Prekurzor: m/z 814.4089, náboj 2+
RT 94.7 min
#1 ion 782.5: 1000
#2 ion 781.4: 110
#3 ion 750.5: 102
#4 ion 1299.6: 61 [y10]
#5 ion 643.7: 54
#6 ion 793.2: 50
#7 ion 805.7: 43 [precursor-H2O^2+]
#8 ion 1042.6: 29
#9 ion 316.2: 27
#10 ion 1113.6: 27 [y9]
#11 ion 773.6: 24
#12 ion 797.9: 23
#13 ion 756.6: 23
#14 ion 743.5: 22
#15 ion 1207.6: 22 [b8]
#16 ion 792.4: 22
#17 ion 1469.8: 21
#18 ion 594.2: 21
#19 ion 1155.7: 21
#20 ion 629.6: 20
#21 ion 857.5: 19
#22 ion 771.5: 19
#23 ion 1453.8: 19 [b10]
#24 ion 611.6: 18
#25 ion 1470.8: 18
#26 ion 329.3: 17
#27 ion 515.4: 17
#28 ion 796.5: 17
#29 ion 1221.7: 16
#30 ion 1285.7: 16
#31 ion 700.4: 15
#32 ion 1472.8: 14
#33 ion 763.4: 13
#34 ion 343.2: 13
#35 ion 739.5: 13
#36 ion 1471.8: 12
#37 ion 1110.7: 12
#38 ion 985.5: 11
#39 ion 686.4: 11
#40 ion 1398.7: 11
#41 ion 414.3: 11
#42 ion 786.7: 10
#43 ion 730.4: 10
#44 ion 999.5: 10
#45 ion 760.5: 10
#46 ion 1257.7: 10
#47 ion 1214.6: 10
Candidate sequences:
* (+229.16)-VWNTSTC(+57.02)EFVR: 90%
Elemental formula: C69[13C]4H111N18[15N]O21S
Monoisotopic mass: 1626.8027 Da
Precursor mass error: +0.3 ppm
Backbone bonds with an ion: 4 of 10
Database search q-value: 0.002
Source protein: F-box/WD repeat-containing protein 1A (BTRC, Q9Y297)
Protein positions: 450-460
Taxon: Homo sapiens
Neutral mass: 1626.803 Da
Residues whose order the peaks leave open: N3-E8, F9-V10

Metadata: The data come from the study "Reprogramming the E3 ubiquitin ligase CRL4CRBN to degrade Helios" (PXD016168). organism=Homo sapiens. Experimental condition: run type: fraction series; strain: Jurkat; material: cells; health: T-cell acute lymphoblastic leukemia cell line; time: 4 hours; tmt channels: vehicle (DMSO) x3, ALV1 1 µM, ALV2 1 µM; fraction: 9. Protein cleavage by trypsin. The instrument was Orbitrap Fusion Lumos, and the fragmentation method was CID. Fragments were measured at unit resolution, so match them within 0.5 m/z.